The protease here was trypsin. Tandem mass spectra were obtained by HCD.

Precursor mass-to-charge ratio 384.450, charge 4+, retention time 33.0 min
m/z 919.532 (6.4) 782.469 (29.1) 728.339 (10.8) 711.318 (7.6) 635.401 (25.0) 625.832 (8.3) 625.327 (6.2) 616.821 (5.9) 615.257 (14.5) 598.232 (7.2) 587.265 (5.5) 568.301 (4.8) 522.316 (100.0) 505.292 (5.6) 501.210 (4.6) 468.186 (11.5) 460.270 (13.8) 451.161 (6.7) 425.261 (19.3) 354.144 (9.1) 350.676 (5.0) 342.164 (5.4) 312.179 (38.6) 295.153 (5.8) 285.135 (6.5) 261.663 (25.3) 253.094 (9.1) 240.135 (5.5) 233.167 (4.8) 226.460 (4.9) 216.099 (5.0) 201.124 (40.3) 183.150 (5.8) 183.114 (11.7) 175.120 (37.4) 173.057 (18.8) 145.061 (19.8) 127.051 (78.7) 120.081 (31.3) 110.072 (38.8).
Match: GDINTDHFLPIHR
Probability: 0.99
Modifications: none; Bonds covered: 10 of 12; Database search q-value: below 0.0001
Peak assignments:
mz,ion
110.07,H immonium
120.08,F immonium
145.06,a2+
173.06,b2+
175.12,y1+
216.10,internal NT
253.09,internal DH
261.66,y4++
285.14,internal HF
295.15,y2-NH3+
312.18,y2+
354.14,internal TDH
425.26,y3+
460.27,y7++
468.19,internal NTDH
501.21,internal TDHF
505.29,y4-NH3+
522.32,y4+
568.30,y9++
616.82,y10-NH3++
625.33,y10++
625.83,y10++ isotope
635.40,y5+
782.47,y6+
919.53,y7+